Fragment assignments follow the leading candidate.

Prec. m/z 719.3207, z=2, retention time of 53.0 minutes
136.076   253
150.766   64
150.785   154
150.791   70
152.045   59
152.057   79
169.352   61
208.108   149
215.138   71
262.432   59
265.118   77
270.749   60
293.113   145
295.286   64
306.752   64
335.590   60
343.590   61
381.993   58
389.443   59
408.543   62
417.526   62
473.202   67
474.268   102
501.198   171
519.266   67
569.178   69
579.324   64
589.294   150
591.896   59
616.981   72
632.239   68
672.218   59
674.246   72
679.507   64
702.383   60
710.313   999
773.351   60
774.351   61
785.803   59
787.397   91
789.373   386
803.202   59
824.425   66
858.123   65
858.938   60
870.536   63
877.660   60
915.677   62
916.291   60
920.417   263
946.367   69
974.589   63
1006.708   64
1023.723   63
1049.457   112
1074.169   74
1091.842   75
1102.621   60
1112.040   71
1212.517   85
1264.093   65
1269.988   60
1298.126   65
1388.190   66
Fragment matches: 710.313 prec-H2O²⁺, 789.373 y7, 920.417 y8, 136.076 immonium Y, 501.198 b4-NH3, 589.294 y5, 208.108 b2-H2O, 293.113 int YE, 1049.457 y9, 474.268 y4, 1212.517 y10, 265.118 int YE-CO, 946.367 b8-H2O, 632.239 b5-NH3
Best candidate: QPYEMAEDEAVR
Confidence in the match: 99%
Modified residues: none; Chemical formula: C60H92N16O23S; Theoretical neutral mass: 1436.6242 Da; Precursor mass error: +1.8 ppm; Explained intensity: 48%; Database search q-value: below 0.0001; From protein: Uncharacterized protein (CHLRE_05g248100v5, A0A2K3DS08); Protein positions: 107-118; Taxon: Chlamydomonas reinhardtii; Measured neutral mass: 1436.627 Da

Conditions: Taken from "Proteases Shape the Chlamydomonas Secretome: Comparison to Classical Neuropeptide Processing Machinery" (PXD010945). The sample was sourced from Chlamydomonas reinhardtii. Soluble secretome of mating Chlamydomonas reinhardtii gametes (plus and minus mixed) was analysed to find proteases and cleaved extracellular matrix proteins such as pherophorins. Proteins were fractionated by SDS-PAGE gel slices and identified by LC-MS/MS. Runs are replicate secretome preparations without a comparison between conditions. Experimental condition: material: soluble secretome of mating gametes; extract: SDS-PAGE gel slice, tryptic digest. Peptides were produced with trypsin as the protease. The mass spectrometer used for acquisition was Orbitrap Fusion.